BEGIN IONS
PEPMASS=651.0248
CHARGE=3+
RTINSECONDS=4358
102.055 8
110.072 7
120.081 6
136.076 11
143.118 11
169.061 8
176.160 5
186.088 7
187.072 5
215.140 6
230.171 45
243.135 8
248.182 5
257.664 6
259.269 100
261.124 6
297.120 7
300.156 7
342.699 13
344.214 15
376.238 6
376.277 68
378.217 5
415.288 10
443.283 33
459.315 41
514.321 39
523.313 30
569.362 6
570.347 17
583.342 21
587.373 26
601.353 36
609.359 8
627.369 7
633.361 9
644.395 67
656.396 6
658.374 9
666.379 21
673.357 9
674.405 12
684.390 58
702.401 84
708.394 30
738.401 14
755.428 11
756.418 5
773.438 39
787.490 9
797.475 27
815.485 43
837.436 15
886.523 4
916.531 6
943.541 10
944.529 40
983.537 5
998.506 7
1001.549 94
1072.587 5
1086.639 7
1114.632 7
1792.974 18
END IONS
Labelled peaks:
ion	m/z
b8+	1001.55
b5+	702.40
y1+	376.28
y4-CH4SO+	644.40
b5-H2O+	684.39
cleaved tag	230.17
b6+	815.49
y2-CH4SO+	459.32
b7+	944.53
y5-CH4SO+	773.44
b3+	514.32
b4+	601.35
b2+	443.28
y4+	708.39
y2+	523.31
b6-H2O+	797.48
y3-CH4SO+	587.37
b4-H2O+	583.34
b1+	344.21
y5+	837.44
a5+	674.41
y7-CH4SO+	943.54
a2+	415.29
a6+	787.49
y3-H2O+	633.36
internal-LE	243.14
imm(E)	102.06
internal-EG-H2O	169.06
b9+	1114.63
internal-GQ	186.09
internal-LEG	300.16
a9+	1086.64
internal-TL	215.14
a7+	916.53
internal-EG	187.07
b8-H2O+	983.54
y8-CH4SO+	1072.59
y6-CH4SO+	886.52
Suggested sequence: (tmt)-NVASTLEGLEGQM(ox)K(tmt)
How sure: confident
Other contenders: none close
Mods: a TMT 6/10/11-plex tag on the N-terminus, oxidation on M13 and a TMT 6/10/11-plex tag on K14 | Monoisotopic mass: 1950.0498 Da | Precursor error: +1.4 ppm | Intensity explained: 75% | Protein: UPF0478 protein YtxG (ytxG, P40779) | Protein positions: 36-49 | Protein's organism: Bacillus subtilis | Observed mass: 1950.053 Da

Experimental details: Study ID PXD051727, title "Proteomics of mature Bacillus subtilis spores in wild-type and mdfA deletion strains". Species: Bacillus subtilis PY79. The sample: strain: PY79; material: mature spores; extract: high pH reversed-phase peptide fraction; fraction: 3. The digesting enzyme was trypsin. What were the spectra measured on? Orbitrap Fusion.